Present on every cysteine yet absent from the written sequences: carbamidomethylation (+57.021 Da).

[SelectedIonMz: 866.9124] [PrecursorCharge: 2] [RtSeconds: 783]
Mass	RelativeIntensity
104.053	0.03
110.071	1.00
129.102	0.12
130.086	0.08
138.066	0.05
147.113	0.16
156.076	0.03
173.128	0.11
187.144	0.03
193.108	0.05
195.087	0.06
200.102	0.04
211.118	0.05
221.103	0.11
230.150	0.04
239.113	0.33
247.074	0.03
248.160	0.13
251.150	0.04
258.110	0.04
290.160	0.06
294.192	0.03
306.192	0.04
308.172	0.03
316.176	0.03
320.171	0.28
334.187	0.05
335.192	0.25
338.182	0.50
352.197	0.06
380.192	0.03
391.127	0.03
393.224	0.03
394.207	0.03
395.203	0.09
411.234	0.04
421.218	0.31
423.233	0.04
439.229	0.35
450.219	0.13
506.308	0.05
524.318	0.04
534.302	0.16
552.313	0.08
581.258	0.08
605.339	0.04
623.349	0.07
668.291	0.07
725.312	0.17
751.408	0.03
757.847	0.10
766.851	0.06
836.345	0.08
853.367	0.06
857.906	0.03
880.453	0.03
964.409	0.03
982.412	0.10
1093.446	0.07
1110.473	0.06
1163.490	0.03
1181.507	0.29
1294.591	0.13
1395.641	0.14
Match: SLHTIAQEQGSMDSTK - 99%
Mods: none
Formula: C70H117N21O28S
Calculated monoisotopic mass: 1731.8098 Da
Precursor error: +0.3 ppm
Explained intensity: 91%
Bond coverage: 14 of 15
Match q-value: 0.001
Neutral mass: 1731.810 Da
Peaks accounted for:
- 110.071: imm H
- 338.182: b3
- 439.229: b4
- 239.113: internal HT
- 421.218: b4-H2O
- 1181.507: y11
- 320.171: b3-H2O
- 335.192: y3
- 725.312: y7
- 147.113: y1
- 534.302: b5-H2O
- 1395.641: y13
- 248.160: y2
- 1294.591: y12
- 450.219: y4
- 129.102: y1-H2O
- 221.103: internal HT-H2O
- 173.128: a2
- 982.412: y9
- 757.847: y14-H2O++
- 130.086: y1-NH3
- 836.345: y8-NH3
- 581.258: y5
- 552.313: b5
- 668.291: y6
- 1093.446: y10-NH3
- 623.349: b6
- 1110.473: y10
- 853.367: y8
- 766.851: y14++
- 352.197: internal LHT
- 211.118: internal HT-CO
- 334.187: internal LHT-H2O
- 200.102: internal AQ
- 524.318: a5
- 411.234: a4
- 605.339: b6-H2O
- 258.110: internal QE
- 251.150: internal LH
- 230.150: y2-H2O
- 423.233: internal HTIA
- 964.409: y9-H2O
- 880.453: b8
- 751.408: b7
- 391.127: internal GSMD
- 104.053: imm M
- 1163.490: y11-H2O
- 857.906: p-H2O++
- 247.074: internal MD

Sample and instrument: The peptides result from digestion with trypsin. Instrument = Q Exactive.